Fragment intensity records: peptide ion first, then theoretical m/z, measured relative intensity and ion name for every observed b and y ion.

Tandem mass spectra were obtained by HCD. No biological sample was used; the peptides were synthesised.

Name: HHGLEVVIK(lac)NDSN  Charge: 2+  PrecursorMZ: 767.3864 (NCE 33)
<peaks>
133.061: 21 y1
220.093: 29 y2
275.125: 43 b2
332.147: 8 b3
335.120: 5 y3
386.709: 7 b7^2
445.231: 7 b4
449.163: 10 y4
574.273: 23 b5
630.328: 74 y11^2
649.279: 15 y5
673.342: 67 b6
772.410: 100 b7
885.494: 84 b8
1085.610: 27 b9
1199.653: 14 b10
1314.680: 8 b11
</peaks>

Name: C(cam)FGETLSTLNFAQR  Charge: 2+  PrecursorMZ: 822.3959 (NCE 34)
<peaks>
175.119: 49 y1
303.178: 7 y2
308.106: 35 b2
365.128: 44 b3
374.215: 10 y3
494.170: 9 b4
521.283: 7 y4
595.218: 5 b5
635.326: 25 y5
748.410: 22 y6
849.458: 33 y7
936.490: 100 y8
1049.574: 50 y9
1150.621: 70 y10
1279.664: 15 y11
1336.686: 68 y12
</peaks>

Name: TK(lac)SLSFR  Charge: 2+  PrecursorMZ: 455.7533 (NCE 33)
<peaks>
175.119: 47 y1
261.655: 5 y4^2
302.171: 2 b2
322.187: 40 y2
389.203: 1 b3
409.219: 3 y3
502.287: 1 b4
522.303: 100 y4
609.336: 15 y5
809.452: 1 y6
</peaks>

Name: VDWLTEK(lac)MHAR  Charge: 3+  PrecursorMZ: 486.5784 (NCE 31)
<peaks>
175.119: 36 y1
192.111: 3 y3^2
215.103: 56 b2
246.156: 31 y2
257.631: 1 y4^2
357.689: 18 y5^2
383.215: 39 y3
401.182: 28 b3
422.211: 23 y6^2
472.735: 92 y7^2
472.740: 92 b7^2
514.255: 41 y4
529.277: 65 y8^2
538.260: 1 b8^2
615.314: 1 b5
622.316: 15 y9^2
679.830: 12 y10^2
714.372: 59 y5
744.356: 1 b6
843.414: 40 y6
944.462: 100 y7
944.472: 100 b7
1057.546: 29 y8
</peaks>

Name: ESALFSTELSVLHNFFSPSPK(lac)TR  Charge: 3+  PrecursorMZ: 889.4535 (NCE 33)
<peaks>
175.119: 93 y1
217.082: 22 b2
287.171: 31 y4^2
288.119: 66 b3
757.420: 67 y6
801.425: 25 y13^2
844.452: 82 y7
844.941: 25 y14^2
991.521: 66 y8
1016.529: 28 y17^2
1060.045: 100 y18^2
1133.579: 87 y19^2
1138.589: 57 y9
1164.578: 30 b11
1190.121: 22 y20^2
1252.632: 89 y10
1389.691: 78 y11
1502.775: 65 y12
</peaks>

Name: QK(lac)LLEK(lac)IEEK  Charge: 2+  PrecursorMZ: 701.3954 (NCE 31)
<peaks>
147.113: 45 y1
276.155: 39 y2
329.182: 45 b2
405.198: 45 y3
424.224: 3 y6^2
442.266: 21 b3
442.758: 2 b6^2
480.766: 3 y7^2
518.282: 32 y4
537.308: 4 y8^2
555.350: 2 b4
628.343: 1 b9^2
637.366: 1 y9^2
718.398: 42 y5
847.441: 85 y6
884.509: 4 b6
960.525: 83 y7
997.593: 2 b7
1073.609: 100 y8
1255.678: 1 b9
1273.725: 3 y9
</peaks>

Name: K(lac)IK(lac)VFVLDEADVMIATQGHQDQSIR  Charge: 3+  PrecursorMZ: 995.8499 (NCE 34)
<peaks>
175.119: 100 y1
314.207: 42 b2
503.294: 28 y4
514.324: 57 b3
940.460: 33 y8
1068.518: 27 y9
1169.566: 49 y10
1240.603: 69 y11
1484.727: 39 y13
</peaks>

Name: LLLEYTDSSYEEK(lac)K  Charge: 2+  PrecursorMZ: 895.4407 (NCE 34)
<peaks>
147.113: 15 y1
227.175: 100 b2
340.259: 20 b3
347.229: 34 y2
469.302: 8 b4
476.271: 13 y3
605.314: 18 y4
768.377: 17 y5
855.409: 18 y6
942.441: 34 y7
1057.468: 30 y8
1158.516: 48 y9
1321.579: 51 y10
1450.622: 29 y11
1563.706: 17 y12
</peaks>

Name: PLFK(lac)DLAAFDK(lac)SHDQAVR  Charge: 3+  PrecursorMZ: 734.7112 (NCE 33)
<peaks>
175.119: 80 y1
211.144: 100 b2
274.187: 9 y2
345.224: 19 y3
358.213: 31 b3
363.188: 17 y6^2
406.704: 8 y7^2
429.242: 19 b7^2
473.283: 65 y4
506.762: 26 y8^2
558.329: 22 b4
564.276: 18 y9^2
588.310: 49 y5
637.810: 42 y10^2
673.328: 48 y11^2
708.847: 61 y12^2
725.369: 56 y6
765.389: 30 y13^2
786.440: 14 b6
812.401: 85 y7
822.902: 54 y14^2
857.477: 14 b7
922.961: 37 y15^2
928.514: 12 b8
996.495: 46 y16^2
1012.517: 53 y8
1053.037: 10 y17^2
1127.544: 73 y9
1190.609: 6 b10
1274.612: 72 y10
1345.650: 66 y11
1416.687: 49 y12
1529.771: 15 y13
1644.798: 14 y14
</peaks>

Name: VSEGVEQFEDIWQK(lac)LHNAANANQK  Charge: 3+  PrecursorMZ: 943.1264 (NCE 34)
<peaks>
147.113: 52 y1
187.108: 37 b2
275.171: 18 y2
373.172: 74 b4
389.214: 36 y3
460.251: 31 y4
472.240: 16 b5
484.239: 17 y9^2
574.294: 31 y5
640.839: 15 y11^2
645.331: 26 y6
716.369: 36 y7
797.908: 29 y13^2
830.411: 53 y8
854.450: 30 y14^2
911.963: 28 y15^2
967.470: 100 y9
976.485: 16 y16^2
1050.019: 40 y17^2
1080.554: 57 y10
1178.569: 29 y19^2
1280.671: 35 y11
1408.729: 34 y12
1594.808: 25 y13
</peaks>

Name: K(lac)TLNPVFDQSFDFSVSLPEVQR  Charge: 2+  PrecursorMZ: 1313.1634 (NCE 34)
<peaks>
175.119: 26 y1
302.171: 26 b2
303.178: 12 y2
402.246: 15 y3
415.255: 21 b3
529.298: 21 b4
626.351: 6 b5
628.341: 100 y5
741.425: 14 y6
828.457: 43 y7
872.488: 4 b7
927.526: 14 y8
1014.558: 23 y9
1161.626: 31 y10
1276.653: 14 y11
1423.722: 16 y12
1510.754: 28 y13
1638.812: 13 y14
1753.839: 19 y15
1900.908: 14 y16
</peaks>

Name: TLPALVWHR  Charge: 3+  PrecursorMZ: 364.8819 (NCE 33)
<peaks>
175.119: 100 y1
215.139: 20 b2
312.178: 40 y2
498.257: 91 y3
597.326: 89 y4
710.410: 85 y5
781.447: 84 y6
781.461: 84 b7
</peaks>